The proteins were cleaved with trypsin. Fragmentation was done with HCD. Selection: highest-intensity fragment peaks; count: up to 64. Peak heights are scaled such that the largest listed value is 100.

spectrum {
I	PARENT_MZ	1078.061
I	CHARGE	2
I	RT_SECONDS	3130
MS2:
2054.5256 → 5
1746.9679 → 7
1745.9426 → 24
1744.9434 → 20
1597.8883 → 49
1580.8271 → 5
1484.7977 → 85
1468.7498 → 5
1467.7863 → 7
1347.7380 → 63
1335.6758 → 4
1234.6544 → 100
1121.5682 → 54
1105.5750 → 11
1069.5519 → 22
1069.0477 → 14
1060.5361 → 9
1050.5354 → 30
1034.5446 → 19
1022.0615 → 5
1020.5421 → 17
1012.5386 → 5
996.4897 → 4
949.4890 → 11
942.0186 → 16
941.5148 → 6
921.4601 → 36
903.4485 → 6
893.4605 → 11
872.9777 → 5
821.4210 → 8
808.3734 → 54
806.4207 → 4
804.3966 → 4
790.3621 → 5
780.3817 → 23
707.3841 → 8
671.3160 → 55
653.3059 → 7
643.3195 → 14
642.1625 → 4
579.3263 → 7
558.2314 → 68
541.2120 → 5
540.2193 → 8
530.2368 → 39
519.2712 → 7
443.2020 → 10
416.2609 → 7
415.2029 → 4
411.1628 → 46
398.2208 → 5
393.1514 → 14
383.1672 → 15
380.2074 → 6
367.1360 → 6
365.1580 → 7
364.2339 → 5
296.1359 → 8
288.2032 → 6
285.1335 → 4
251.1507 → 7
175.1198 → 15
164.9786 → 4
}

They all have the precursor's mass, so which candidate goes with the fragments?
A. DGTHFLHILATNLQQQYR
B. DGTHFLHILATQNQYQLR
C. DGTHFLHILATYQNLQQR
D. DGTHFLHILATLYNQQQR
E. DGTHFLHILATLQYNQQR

B
In terms of matched b and y ions, the counts are 19 for A, 24 for B, 19 for C, 19 for D and 19 for E.

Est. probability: 99%
Marked peaks: y(1) at 175.1198 | y(2) at 288.2032 | y(3) at 416.2609 | y(4) at 579.3263 | y(5) at 707.3841 | y(6) at 821.4210 | y(7) at 949.4890 | y(8) at 1050.5354 | y(9) at 1121.5682 | y(10) at 1234.6544 | y(11) at 1347.7380 | y(12) at 1484.7977 | y(13) at 1597.8883 | y(14) at 1744.9434 | y(14)++ at 872.9777 | y(15)++ at 941.5148 | y(17)++ at 1020.5421 | b(4) at 411.1628 | b(5) at 558.2314 | b(6) at 671.3160 | b(7) at 808.3734 | b(8) at 921.4601 | b(9) at 1034.5446 | b(10) at 1105.5750 | y(6)-NH3 at 804.3966 | y(12)-NH3 at 1467.7863 | b(4)-H2O at 393.1514 | b(5)-H2O at 540.2193 | b(6)-H2O at 653.3059 | b(7)-H2O at 790.3621 | b(8)-H2O at 903.4485 | b(14)-NH3++ at 780.3817 | a(4) at 383.1672 | a(5) at 530.2368 | a(6) at 643.3195 | a(8) at 893.4605 | precursor-H2O++ at 1069.0477 | precursor-NH3++ at 1069.5519 | internal-LH at 251.1507 | internal-HF at 285.1335 | internal-GTH at 296.1359 | internal-LHI at 364.2339 | internal-HFL at 398.2208 | internal-GTHF at 443.2020 | y(14) isotope at 1745.9426